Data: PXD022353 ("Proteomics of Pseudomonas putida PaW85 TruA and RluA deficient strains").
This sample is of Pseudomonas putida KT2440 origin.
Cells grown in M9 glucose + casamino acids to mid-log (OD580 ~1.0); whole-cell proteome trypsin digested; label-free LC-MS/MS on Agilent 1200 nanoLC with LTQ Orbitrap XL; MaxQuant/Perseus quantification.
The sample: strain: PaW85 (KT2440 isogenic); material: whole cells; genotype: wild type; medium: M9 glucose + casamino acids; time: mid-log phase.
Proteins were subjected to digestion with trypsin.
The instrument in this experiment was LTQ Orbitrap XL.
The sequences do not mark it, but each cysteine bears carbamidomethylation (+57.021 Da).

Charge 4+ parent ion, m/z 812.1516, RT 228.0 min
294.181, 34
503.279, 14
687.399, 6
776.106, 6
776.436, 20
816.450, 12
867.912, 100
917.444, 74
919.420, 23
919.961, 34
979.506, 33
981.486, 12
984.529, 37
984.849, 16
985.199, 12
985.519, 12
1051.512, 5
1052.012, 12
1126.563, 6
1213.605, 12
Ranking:
* QRFEADARQEAFGDLVQASFYEAIVEQK, 90%
Mods: none; Monoisotopic mass: 3244.5789 Da; Precursor mass error: -0.5 ppm; Explained intensity: 59%; Bond coverage: 9 of 27; From protein: Trigger factor (tig, Q88KJ1); Location: 56-83; Protein's organism: Pseudomonas putida; Observed mass: 3244.577 Da; Order taken from the database: Q1-L15, A23-I24, V25-K28
Annotated peaks:
503.279	y4
687.399	y6
816.450	y7
867.912	b15++
917.444	b16++
979.506	y8
981.486	b17++
1051.512	b19-H2O++
1052.012	b19-H2O++ M+1
1126.563	y9
1213.605	y10